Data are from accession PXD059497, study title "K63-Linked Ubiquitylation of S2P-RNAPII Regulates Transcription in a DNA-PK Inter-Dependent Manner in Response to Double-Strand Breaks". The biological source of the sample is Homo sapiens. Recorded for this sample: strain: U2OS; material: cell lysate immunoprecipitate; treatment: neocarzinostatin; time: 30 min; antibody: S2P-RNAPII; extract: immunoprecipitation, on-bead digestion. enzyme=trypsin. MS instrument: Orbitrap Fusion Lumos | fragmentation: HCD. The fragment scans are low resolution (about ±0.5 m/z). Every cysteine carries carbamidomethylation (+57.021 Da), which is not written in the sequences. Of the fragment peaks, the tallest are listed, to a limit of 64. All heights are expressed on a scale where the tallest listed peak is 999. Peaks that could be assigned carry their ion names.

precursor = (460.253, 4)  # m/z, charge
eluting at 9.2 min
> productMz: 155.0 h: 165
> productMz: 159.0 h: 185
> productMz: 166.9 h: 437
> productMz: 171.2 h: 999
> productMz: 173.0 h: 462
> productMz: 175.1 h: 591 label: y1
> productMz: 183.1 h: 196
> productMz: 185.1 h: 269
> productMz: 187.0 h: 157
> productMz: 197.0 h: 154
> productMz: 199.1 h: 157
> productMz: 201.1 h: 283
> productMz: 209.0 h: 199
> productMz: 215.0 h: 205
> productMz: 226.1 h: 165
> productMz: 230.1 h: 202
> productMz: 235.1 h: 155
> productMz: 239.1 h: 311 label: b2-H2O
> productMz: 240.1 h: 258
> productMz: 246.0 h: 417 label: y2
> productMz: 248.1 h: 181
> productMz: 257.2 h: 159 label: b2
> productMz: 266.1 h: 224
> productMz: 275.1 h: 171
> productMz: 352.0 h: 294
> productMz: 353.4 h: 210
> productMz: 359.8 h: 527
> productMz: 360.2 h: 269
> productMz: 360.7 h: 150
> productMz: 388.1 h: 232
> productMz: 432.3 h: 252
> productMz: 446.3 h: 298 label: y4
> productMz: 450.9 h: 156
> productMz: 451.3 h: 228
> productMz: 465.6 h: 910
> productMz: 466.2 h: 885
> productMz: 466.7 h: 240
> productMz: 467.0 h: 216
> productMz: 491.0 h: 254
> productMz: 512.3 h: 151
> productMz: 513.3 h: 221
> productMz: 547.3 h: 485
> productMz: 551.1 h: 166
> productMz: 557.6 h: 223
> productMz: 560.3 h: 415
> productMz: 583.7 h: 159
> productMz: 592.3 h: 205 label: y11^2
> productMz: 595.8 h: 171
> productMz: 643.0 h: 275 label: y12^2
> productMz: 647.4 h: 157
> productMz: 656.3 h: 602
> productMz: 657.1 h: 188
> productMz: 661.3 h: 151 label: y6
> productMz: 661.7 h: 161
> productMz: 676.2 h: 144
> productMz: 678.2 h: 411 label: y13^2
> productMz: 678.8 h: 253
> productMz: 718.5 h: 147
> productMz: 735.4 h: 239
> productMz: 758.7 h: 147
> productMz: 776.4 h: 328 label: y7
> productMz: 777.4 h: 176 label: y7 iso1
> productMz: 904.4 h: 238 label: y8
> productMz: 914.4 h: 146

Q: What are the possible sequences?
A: QQLLATAAHKDSQSIAR [99%]

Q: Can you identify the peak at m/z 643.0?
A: The annotation at m/z 643.0 is y12^2, which stands for the last 12 residues (TAAHKDSQSIAR), charge 2+.

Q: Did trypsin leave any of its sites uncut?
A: 1, namely after K10.

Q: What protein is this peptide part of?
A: ATP-dependent DNA helicase Q5 (RECQL5, O94762), residues 750 to 766.